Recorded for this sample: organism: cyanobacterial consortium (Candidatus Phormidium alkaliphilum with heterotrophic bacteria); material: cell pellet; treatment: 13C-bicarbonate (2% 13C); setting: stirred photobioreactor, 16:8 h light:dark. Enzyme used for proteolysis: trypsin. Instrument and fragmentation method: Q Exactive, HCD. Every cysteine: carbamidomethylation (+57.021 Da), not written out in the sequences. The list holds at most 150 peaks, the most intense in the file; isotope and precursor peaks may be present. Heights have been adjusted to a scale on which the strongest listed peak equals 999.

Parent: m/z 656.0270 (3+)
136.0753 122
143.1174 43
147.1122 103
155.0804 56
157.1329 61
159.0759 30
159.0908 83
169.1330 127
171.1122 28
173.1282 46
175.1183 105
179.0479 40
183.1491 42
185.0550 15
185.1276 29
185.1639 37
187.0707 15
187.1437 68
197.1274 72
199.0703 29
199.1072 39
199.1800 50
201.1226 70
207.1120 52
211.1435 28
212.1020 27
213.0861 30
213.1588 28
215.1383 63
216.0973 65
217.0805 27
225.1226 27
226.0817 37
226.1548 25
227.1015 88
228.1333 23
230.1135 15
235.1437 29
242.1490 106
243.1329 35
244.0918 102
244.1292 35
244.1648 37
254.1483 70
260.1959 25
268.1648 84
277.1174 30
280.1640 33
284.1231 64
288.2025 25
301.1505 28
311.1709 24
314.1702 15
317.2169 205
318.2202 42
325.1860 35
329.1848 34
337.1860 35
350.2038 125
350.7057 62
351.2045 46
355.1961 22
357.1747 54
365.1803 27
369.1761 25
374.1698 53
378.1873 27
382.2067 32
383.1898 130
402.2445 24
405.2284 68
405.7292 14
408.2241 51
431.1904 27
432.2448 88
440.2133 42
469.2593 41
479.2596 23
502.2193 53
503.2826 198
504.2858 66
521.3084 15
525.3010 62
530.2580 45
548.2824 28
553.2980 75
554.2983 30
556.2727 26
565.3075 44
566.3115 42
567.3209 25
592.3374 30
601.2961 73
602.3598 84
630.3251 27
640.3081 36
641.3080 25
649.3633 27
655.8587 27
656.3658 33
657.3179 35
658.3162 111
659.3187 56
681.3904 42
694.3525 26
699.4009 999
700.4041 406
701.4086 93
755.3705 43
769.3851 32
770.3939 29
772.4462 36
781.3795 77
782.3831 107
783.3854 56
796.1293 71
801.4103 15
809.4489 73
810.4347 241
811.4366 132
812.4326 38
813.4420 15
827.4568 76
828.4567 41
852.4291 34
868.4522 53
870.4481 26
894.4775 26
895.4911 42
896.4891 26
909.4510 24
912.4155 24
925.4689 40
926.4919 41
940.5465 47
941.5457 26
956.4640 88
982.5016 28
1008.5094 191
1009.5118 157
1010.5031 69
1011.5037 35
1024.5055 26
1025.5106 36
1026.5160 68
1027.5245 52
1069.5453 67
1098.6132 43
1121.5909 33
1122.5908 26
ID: VGPEFAGPLGTLQPVADGLK
Reliability: very strong
Modified residues: none
Molecular formula: C90H144N22O27
Monoisotopic mass: 1965.0571 Da
Mass error: +1.0 ppm
Matched intensity: 66%
Backbone bonds with an ion: 16 of 19
Neutral mass: 1965.059 Da
Marked peaks:
143.1174	LG-CO internal
147.1122	y1
155.0804	GP internal
159.0759	GT internal
169.1330	PV-CO internal
171.1122	LG internal
183.1491	PL-CO internal
187.0707	AD internal
187.1437	TL-CO internal
197.1274	PV internal
199.1072	PE-CO internal
211.1435	PL internal
215.1383	TL internal
226.1548	a3
227.1015	PE internal
242.1490	LQ internal
244.0918	ADG internal
254.1483	b3
260.1959	y2
268.1648	GPL internal
277.1174	EF internal
284.1231	GPE internal
317.2169	y3
318.2202	y3 isotope
325.1860	QPV internal
350.2038	y7++
350.7057	y7++ isotope
351.2045	y7++ 2nd isotope
355.1961	a4
357.1747	ADGL internal
365.1803	b4-H2O
374.1698	PEF internal
383.1898	b4
405.2284	y8-H2O++
405.7292	y8-H2O++ isotope
431.1904	GPEF internal
432.2448	y4
440.2133	PVADG internal
503.2826	y5
504.2858	y5 isotope
530.2580	b5
553.2980	PVADGL internal
554.2983	PVADGL internal isotope
601.2961	b6
630.3251	a7
640.3081	b7-H2O
641.3080	b7-H2O isotope
658.3162	b7
659.3187	b7 isotope
681.3904	y7-H2O
699.4009	y7
700.4041	y7 isotope
701.4086	y7 2nd isotope
755.3705	b8
809.4489	y8-H2O
810.4347	y8-NH3
811.4366	y8-NH3 isotope
812.4326	y8-NH3 2nd isotope
813.4420	y8-NH3 3rd isotope
827.4568	y8
828.4567	y8 isotope
868.4522	b9
925.4689	b10
940.5465	y9
941.5457	y9 isotope
1008.5094	b11-H2O
1009.5118	b11-H2O isotope
1026.5160	b11
1027.5245	b11 isotope
1098.6132	y11
1121.5909	b12-H2O
1122.5908	b12-H2O isotope